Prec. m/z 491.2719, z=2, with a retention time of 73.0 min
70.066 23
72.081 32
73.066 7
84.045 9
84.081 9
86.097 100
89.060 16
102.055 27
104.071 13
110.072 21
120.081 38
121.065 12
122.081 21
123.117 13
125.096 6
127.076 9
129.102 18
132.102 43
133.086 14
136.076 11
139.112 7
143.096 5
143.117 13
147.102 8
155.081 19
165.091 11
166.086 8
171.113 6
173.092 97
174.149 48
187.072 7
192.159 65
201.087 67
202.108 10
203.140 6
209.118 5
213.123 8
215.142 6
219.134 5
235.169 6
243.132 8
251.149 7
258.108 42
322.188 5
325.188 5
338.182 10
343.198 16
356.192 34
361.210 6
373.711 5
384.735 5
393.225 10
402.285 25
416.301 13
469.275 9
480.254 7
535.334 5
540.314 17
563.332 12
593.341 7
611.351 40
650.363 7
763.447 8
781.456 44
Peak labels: y1 132.102, y2 219.134, y3 356.192, y4 469.275, y5 540.314, y6 611.351, y8 781.456, b2 201.087, b3 258.108, y3-H2O 338.182, y6-H2O 593.341, y8-H2O 763.447, a2 173.092, internal GL-CO 143.117, internal GL 171.113, internal EG 187.072, internal LH 251.149, internal ALH 322.188, internal AALH 393.225, imm. E-H2O 84.045, imm. L/I 86.097, imm. E 102.055, imm. H 110.072
Suggested sequence: AEGLAALHSL, very strong
PTMs: none
Monoisotopic mass: 980.5291 Da
Precursor error: +0.2 ppm
Backbone bonds with an ion: 8 of 9
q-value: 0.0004
Species: Homo sapiens
Stretches of unproven order: A1-E2

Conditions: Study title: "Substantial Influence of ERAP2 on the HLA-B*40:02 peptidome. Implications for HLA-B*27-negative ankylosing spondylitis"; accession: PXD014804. Derived from Homo sapiens. Experimental condition: strain: HMy2.C1R transfected with HLA-B*40:02; material: B lymphoblastoid cells; extract: HLA class I-bound peptides (W6/32 immunoaffinity, acid elution). The peptides under study were measured in the absence of a protease digestion step. Precursors were fragmented using HCD; instrument: Q Exactive.